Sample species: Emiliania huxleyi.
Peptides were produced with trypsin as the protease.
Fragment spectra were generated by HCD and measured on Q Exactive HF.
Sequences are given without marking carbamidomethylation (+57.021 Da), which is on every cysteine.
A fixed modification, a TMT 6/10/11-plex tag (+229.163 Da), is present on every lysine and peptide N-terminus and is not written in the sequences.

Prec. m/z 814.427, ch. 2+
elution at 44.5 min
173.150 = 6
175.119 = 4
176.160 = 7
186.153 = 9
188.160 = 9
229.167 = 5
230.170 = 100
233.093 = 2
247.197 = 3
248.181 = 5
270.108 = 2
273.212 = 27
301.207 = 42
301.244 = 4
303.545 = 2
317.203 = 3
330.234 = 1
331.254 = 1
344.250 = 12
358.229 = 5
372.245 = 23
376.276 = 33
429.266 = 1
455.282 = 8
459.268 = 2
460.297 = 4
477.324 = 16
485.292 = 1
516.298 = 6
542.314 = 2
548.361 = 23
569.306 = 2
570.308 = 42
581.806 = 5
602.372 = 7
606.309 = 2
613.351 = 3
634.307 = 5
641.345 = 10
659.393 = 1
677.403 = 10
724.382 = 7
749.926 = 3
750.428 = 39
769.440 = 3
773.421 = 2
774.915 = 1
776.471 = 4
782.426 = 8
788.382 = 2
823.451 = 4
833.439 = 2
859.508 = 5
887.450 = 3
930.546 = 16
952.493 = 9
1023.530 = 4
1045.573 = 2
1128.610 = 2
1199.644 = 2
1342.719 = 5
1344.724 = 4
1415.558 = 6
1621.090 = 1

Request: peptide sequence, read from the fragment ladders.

The precursor ion (m/z 814.427, charge 2+) has a neutral mass of 1626.839 Da.

y-ion ladder, read starting at the C-terminus, from H2O plus a proton (19.018):
y1 376.276: +357.258 = K(+229.16)
y2 477.324: +101.048 = T
y3 548.361: +71.037 = A
y4 677.403: +129.042 = E
y5 776.471: +99.068 = V
Subtract the last y ion from the whole peptide (MH+): 851.38 = unidentified residues

b ions read from the N-terminal end; the starting point is a proton (1.007):
b1 301.207: +300.200 = A with the terminal +229.16
b2 372.245: +71.038 = A
b4 634.307: +262.062 = possibly D + M(+15.99), or M + M

Given the precursor mass, the b ion at 634.307 and the y ion at 776.471 break bonds that are 218.08 apart: possibly A + M(+15.99), or M + S

The steps fix AA[262.062 Da][218.08 Da]VEATK, where a mass stands for residues that they leave open.

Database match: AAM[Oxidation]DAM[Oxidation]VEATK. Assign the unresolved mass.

262.062 = M[Oxidation]D (calculated 262.062)
218.08 = AM[Oxidation] (calculated 218.073)
Peptide mass: 1626.836 Da (calculated).

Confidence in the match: very high
Fragment annotation: 376.276 (y_1), 477.324 (y_2), 548.361 (y_3), 677.403 (y_4), 776.471 (y_5), 301.207 (b_1), 372.245 (b_2), 634.307 (b_4), 460.297 (y_2-NH3), 659.393 (y_4-H2O), 859.508 (y_6-CH4SO), 930.546 (y_7-CH4SO), 1045.573 (y_8-CH4SO), 455.282 (b_3-CH4SO), 570.308 (b_4-CH4SO), 641.345 (b_5-CH4SO), 788.382 (b_6-CH4SO), 887.450 (b_7-CH4SO), 273.212 (a_1), 344.250 (a_2), 606.309 (a_4), 782.426 (precursor-CH4SO^2), 230.170 (intact tag)